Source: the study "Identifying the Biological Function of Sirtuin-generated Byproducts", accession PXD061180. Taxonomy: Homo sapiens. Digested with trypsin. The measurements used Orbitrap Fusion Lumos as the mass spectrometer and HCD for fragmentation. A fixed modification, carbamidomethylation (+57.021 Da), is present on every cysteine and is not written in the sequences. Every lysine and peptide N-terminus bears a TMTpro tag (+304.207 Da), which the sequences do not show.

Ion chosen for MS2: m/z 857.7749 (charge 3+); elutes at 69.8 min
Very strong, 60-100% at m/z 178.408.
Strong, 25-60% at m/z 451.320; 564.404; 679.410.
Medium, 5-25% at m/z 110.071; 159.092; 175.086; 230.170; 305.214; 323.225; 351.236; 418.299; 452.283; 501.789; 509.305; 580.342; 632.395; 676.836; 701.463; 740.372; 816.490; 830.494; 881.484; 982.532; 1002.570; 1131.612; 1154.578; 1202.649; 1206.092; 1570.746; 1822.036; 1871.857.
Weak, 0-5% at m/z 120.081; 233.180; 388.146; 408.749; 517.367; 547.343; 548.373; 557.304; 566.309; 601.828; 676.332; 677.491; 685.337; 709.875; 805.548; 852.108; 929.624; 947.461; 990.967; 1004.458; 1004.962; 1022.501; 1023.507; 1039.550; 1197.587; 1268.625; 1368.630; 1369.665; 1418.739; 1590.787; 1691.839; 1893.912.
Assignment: FGAVW(+15.99)TGDNTAEWDHLK
Reliability: high, 90%
PTMs: oxidation on W5; Chemical formula: C105[13C]14H173N25[15N]4O34; Calculated mass: 2570.3051 Da; Error: -0.9 ppm; Taxon: Homo sapiens; Observed mass: 2570.303 Da; Stretches of unproven order: none
Peak assignments: 110.07 imm H | 120.08 imm F | 159.09 imm W | 305.21 tag ion | 351.24 y3 2+ | 388.15 TGDN internal | 408.75 y4 2+ | 451.32 y1 | 452.28 b1 | 501.79 y5 2+ | 509.31 b2 | 557.30 y6-H2O 2+ | 564.40 y2 | 566.31 y6 2+ | 580.34 b3 | 601.83 y7 2+ | 679.41 b4 | 701.46 y3 | 816.49 y4 | 852.11 precursor-NH3 3+ | 881.48 b5 | 982.53 b6 | 1002.57 y5 | 1004.46 b15 2+ | 1004.96 b15 2+ M+1 | 1023.51 y15-NH3 2+ | 1039.55 b7 | 1131.61 y6 | 1154.58 b8 | 1202.65 y7 | 1268.63 b9 | 1369.67 b10